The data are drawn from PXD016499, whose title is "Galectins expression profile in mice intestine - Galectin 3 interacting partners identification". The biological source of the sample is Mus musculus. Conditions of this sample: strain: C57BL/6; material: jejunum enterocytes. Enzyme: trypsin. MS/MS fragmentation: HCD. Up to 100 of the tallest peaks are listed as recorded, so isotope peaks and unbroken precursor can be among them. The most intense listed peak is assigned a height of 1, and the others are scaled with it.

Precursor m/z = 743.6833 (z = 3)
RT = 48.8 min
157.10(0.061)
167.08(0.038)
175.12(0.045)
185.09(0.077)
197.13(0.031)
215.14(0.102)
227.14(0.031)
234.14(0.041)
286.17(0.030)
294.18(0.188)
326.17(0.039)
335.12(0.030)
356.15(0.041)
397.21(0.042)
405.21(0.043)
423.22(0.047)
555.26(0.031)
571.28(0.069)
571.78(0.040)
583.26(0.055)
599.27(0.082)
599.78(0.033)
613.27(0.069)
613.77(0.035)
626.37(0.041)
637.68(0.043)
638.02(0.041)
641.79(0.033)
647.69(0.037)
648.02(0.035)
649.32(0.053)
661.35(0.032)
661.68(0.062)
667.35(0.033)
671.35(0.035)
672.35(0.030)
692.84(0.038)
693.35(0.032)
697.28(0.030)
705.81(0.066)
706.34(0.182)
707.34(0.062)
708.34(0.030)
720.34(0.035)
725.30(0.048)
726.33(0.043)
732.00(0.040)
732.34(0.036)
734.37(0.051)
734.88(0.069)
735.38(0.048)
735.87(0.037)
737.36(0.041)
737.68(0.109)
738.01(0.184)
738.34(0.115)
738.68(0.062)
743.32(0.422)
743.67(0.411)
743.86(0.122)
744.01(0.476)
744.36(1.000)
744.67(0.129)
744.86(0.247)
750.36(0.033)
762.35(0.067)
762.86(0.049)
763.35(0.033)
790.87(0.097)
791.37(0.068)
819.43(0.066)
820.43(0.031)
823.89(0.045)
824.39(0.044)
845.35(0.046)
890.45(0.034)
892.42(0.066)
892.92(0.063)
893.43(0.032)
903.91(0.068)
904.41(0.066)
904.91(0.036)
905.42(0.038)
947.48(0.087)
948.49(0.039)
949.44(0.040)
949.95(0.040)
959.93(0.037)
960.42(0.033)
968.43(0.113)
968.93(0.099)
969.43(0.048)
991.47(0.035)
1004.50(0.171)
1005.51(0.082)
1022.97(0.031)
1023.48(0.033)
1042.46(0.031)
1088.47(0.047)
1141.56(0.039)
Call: (+26)-ASFNHFDKDHGGALGPEEFK (0.85)
Modifications: an acetaldehyde adduct on the N-terminus
Precursor error: -0.3 ppm
Bonds covered: 15 of 19
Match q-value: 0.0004
Protein: Alpha-actinin-4 (Actn4, P57780)
Neutral mass: 2228.028 Da
Stretches of unproven order: A1-S2, K8-D9, P16-E17, F19-K20
Peak labels: 294.18 y2, 423.22 y3, 649.32 y5, 706.34 y6, 819.43 y7, 890.45 y8, 947.48 y9, 1004.50 y10, 1141.56 y11, 571.28 y11^2, 692.84 y13^2, 750.36 y14^2, 823.89 y15^2, 892.42 y16^2, 949.44 y17^2, 1022.97 y18^2, 185.09 b2, 583.26 b5, 845.35 b7, 1088.47 b9, 613.27 b10^2, 641.79 b11^2, 705.81 b13^2, 762.35 b14^2, 790.87 b15^2, 903.91 b17^2, 968.43 b18^2, 405.21 y3-H2O, 167.08 b2-H2O, 697.28 b13-NH3^2, 959.93 b18-NH3^2, 157.10 a2, 555.26 a5, 737.68 prec-H2O^3, 738.01 prec-NH3^3, 356.15 int PEE, 397.21 int LGPE, 571.78 y11^2 iso1, 613.77 b10^2 iso1, 693.35 y13^2 iso1, 707.34 y6 iso1, 708.34 y6 iso2, 738.34 prec-NH3^3 iso1, 738.68 prec-NH3^3 iso2, 762.86 b14^2 iso1, 763.35 b14^2 iso2, 791.37 b15^2 iso1, 820.43 y7 iso1, 824.39 y15^2 iso1, 892.92 y16^2 iso1, 893.43 y16^2 iso2, 904.41 b17^2 iso1, 904.91 b17^2 iso2, 905.42 b17^2 iso3, 948.49 y9 iso1, 949.95 y17^2 iso1, 960.42 b18-NH3^2 iso1, 968.93 b18^2 iso1, 969.43 b18^2 iso2, 1005.51 y10 iso1, 1023.48 y18^2 iso1